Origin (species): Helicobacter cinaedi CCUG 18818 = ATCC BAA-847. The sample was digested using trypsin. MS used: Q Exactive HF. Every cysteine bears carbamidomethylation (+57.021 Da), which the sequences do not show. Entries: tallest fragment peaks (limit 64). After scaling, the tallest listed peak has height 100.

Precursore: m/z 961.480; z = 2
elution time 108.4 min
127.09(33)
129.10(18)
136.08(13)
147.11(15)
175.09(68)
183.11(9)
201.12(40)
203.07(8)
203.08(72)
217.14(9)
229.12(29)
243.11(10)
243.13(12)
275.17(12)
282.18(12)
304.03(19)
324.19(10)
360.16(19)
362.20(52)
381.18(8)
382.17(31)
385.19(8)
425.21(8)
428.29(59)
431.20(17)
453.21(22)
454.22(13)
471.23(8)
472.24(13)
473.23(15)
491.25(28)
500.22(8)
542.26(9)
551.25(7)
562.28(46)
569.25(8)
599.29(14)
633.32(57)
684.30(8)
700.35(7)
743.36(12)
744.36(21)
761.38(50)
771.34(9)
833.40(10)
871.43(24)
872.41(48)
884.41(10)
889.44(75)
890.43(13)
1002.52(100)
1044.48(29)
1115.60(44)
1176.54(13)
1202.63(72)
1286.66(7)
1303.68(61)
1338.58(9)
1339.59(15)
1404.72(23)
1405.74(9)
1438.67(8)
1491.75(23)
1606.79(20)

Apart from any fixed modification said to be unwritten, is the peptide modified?
No modifications to list.

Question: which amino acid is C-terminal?
K, that is, lysine.

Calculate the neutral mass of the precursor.
Applying (m/z − 1.00728) × 2 yields 1920.945 Da.

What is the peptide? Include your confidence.
AMLDSTTSLIQQAAESGAK [0.99]

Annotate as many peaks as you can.
* 129.10 = y1-H2O
* 147.11 = y1
* 175.09 = a2
* 201.12 = y2-NH3
* 203.07 = internal DS
* 203.08 = b2
* 229.12 = internal LD
* 275.17 = y3
* 360.16 = internal MLD
* 362.20 = y4
* 431.20 = b4
* 473.23 = y5-H2O
* 491.25 = y5
* 562.28 = y6
* 633.32 = y7
* 743.36 = y8-H2O
* 744.36 = y8-NH3
* 761.38 = y8
* 871.43 = y9-H2O
* 872.41 = y9-NH3
* 889.44 = y9
* 1002.52 = y10
* 1115.60 = y11
* 1202.63 = y12
* 1286.66 = y13-NH3
* 1303.68 = y13
* 1404.72 = y14
* 1491.75 = y15
* 1606.79 = y16

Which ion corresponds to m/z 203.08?
Ion b2 is the peak at m/z 203.08: the first 2 residues (AM), charge 1+.